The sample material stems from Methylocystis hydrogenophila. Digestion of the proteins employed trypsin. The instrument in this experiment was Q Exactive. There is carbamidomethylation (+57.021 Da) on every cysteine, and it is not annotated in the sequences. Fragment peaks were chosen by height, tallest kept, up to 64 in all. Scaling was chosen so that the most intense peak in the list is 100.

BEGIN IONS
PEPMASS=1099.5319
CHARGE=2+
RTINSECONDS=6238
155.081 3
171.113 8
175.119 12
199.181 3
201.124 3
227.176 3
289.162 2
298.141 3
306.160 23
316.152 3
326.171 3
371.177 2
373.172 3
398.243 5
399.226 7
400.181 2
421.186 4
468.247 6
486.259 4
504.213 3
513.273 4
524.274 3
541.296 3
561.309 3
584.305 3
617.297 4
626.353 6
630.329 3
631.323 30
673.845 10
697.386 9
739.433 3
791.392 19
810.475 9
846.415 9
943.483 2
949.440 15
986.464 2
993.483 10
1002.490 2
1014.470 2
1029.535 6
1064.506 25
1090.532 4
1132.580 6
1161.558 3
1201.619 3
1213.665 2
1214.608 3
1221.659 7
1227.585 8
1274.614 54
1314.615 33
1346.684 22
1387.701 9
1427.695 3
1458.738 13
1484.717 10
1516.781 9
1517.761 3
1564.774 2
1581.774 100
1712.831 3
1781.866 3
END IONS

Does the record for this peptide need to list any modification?
No, there is none to report.

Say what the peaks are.
175.12 is y1 +R; 306.16 is y2 +M; 421.19 is y3 +D; 631.32 is y5 +PI; 846.42 is y7 +SQ; 993.48 is y8 +F; 1227.59 is y10 +YA; 1314.62 is y11 +S; 1427.70 is y12 +I; 1484.72 is y13 +G; 1581.77 is y14 +P; 791.39 is y14++; 1712.83 is y15 +M; 1014.47 is y18++ +LDS; 171.11 is b2 +AV; 399.23 is b4 +LD; 486.26 is b5 +S; 617.30 is b6 +M; 468.25 is b5-H2O; 1090.53 is parent-H2O++; 155.08 is int PG; 201.12 is int IS; 298.14 is int LDS-H2O; 316.15 is int LDS; 326.17 is int PID

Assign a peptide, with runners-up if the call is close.
AVLDSMPGISYAFSQPIDMR (confidence 0.99)

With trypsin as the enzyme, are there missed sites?
Zero missed sites.

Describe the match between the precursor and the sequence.
The calculated m/z equals 1099.5347; accordingly, the error equals -2.5 ppm.